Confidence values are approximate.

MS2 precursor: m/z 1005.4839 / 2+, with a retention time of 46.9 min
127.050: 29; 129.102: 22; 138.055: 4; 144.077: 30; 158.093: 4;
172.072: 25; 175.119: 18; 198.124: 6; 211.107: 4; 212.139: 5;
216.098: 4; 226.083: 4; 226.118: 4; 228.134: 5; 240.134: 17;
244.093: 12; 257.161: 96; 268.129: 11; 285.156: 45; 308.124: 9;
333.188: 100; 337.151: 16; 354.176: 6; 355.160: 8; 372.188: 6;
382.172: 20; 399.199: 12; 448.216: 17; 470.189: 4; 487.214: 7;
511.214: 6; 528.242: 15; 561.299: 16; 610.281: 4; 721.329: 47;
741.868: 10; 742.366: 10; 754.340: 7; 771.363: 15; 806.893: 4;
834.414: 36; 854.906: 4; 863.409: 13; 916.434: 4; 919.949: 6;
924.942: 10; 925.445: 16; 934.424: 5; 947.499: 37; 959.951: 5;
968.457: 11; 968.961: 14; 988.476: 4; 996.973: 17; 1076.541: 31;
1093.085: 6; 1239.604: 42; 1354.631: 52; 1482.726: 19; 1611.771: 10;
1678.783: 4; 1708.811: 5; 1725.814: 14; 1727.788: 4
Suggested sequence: [Carbamidomethyl]-NLNEKDYELLC[Carbamidomethyl]LDGTR, 80%
Observed mass: 2008.953 Da
Fragment ions:
127.050: 29 n/a; 129.102: 22 n/a; 138.055: 4 n/a; 144.077: 30 a1; 158.093: 4 y1-NH3;
172.072: 25 b1; 175.119: 18 y1; 198.124: 6 n/a; 211.107: 4 n/a; 212.139: 5 n/a;
216.098: 4 NE-CO internal; 226.083: 4 NE-H2O internal; 226.118: 4 n/a; 228.134: 5 LN internal; 240.134: 17 n/a;
244.093: 12 NE internal; 257.161: 96 a2; 268.129: 11 b2-NH3; 285.156: 45 b2; 308.124: 9 n/a;
333.188: 100 y3; 337.151: 16 n/a; 354.176: 6 NEK-H2O internal; 355.160: 8 n/a; 372.188: 6 NEK internal;
382.172: 20 b3-NH3; 399.199: 12 b3; 448.216: 17 y4; 470.189: 4 n/a; 487.214: 7 NEKD internal;
511.214: 6 b4-NH3; 528.242: 15 b4; 561.299: 16 y5; 610.281: 4 n/a; 721.329: 47 y6;
741.868: 10 y12++; 742.366: 10 y12++ 13C; 754.340: 7 b6-NH3; 771.363: 15 b6; 806.893: 4 n/a;
834.414: 36 y7; 854.906: 4 n/a; 863.409: 13 y14++; 916.434: 4 n/a; 919.949: 6 y15++;
924.942: 10 n/a; 925.445: 16 n/a; 934.424: 5 b7; 947.499: 37 y8; 959.951: 5 n/a;
968.457: 11 n/a; 968.961: 14 n/a; 988.476: 4 n/a; 996.973: 17 precursor-NH3++; 1076.541: 31 y9;
1093.085: 6 n/a; 1239.604: 42 y10; 1354.631: 52 y11; 1482.726: 19 y12; 1611.771: 10 y13;
1678.783: 4 n/a; 1708.811: 5 n/a; 1725.814: 14 y14; 1727.788: 4 n/a

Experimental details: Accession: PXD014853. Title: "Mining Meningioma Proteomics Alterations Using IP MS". The sample was obtained from Homo sapiens. Conditions of this sample: material: brain tumor tissue lysate; treatment: immunoprecipitation with anti-ANXA2 antibody; extract: ANXA2 immunoprecipitate, SDS-PAGE separated. Enzyme used for proteolysis: trypsin. How were the spectra acquired? On Q Exactive, using HCD.